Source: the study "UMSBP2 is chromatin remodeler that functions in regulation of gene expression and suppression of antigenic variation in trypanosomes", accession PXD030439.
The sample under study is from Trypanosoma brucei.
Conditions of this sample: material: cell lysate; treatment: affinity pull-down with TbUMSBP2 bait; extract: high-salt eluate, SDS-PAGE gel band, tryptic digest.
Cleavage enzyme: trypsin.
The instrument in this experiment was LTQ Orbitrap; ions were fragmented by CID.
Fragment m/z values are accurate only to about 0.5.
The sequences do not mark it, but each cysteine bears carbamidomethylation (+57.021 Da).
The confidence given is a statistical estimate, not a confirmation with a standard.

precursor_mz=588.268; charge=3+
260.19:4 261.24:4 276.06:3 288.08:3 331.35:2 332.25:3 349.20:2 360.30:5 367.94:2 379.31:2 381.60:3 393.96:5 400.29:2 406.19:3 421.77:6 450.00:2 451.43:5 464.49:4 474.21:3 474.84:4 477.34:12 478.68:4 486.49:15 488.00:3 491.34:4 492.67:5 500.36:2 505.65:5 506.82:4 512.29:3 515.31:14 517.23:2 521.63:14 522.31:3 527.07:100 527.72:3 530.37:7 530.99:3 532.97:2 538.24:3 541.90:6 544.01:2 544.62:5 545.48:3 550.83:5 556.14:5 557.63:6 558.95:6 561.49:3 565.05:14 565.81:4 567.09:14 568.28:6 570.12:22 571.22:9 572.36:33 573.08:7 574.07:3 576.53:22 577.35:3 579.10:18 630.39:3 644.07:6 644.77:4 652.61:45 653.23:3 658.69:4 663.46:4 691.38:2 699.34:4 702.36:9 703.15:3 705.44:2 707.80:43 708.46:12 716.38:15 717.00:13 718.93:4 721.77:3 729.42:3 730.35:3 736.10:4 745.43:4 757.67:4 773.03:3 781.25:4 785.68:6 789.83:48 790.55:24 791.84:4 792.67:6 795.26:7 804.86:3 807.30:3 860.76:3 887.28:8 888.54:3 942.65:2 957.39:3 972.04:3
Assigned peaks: y6 at 705.44, y8++ +EH at 486.49, y10++ +GD at 572.36, y11++ +C at 652.61, y12++ +Q at 716.38, y13++ +M(ox) at 789.83, y13+++ at 527.07, b3 +ALM(ox) at 332.25, y8-H2O++ at 477.34
Peptide call: ALM(ox)QCGDEHLQSTTR (prob. 99%)
PTMs: oxidation on M3
Elemental formula: C69H115N23O27S2
Explained intensity: 34%
Bond coverage: 6 of 14
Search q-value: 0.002
Taxon: Trypanosoma brucei
Order not fixed by the main ion series: A1-L2, G6-D7, E8-H9, L10-R15